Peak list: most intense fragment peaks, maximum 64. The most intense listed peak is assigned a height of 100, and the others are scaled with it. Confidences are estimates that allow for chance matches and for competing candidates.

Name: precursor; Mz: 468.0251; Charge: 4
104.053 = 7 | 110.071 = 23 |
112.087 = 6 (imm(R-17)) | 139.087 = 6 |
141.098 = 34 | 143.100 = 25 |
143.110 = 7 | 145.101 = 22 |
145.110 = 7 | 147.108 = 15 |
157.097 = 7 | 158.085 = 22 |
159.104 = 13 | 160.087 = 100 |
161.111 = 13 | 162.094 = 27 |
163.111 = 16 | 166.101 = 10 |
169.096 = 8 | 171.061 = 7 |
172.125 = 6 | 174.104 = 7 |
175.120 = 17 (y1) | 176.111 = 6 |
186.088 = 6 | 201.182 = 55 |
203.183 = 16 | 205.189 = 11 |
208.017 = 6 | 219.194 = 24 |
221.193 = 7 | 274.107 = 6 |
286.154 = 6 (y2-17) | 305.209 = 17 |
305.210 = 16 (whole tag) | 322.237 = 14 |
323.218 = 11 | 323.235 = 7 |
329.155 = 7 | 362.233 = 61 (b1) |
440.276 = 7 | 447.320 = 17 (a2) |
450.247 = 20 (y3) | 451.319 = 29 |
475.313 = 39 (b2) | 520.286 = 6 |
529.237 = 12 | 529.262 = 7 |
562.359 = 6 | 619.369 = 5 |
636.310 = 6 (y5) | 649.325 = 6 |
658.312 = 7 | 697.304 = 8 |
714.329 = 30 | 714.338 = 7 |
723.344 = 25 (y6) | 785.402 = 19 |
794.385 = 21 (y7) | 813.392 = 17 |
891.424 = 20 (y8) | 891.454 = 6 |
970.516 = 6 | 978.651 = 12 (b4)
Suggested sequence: (itraq8)-GIAK(itraq8)PASADFQR
Assignment confidence: 99%
Modifications: an iTRAQ 8-plex tag on the N-terminus and an iTRAQ 8-plex tag on K4
Elemental formula: C69[13C]14H137N23[15N]2O23
Calculated mass: 1868.0730 Da
Backbone bonds with an ion: 8 of 11
Protein: Immunoglobulin-binding protein 1 (Igbp1, Q61249)

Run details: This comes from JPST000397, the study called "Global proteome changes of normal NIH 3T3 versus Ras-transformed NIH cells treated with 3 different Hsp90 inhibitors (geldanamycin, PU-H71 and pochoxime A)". The material is from Mus musculus. Sample details: material: cultured fibroblast cells; time: 24 h treatment; medium: DMEM with 10% fetal bovine serum; mixed in run: normal NIH-3T3 and Ras-transformed NIH-3T3 cells treated with vehicle (DMSO), geldanamycin, PU-H71 or pochoxime A. The digesting enzyme was trypsin. Instrument for these spectra: TripleTOF 5600.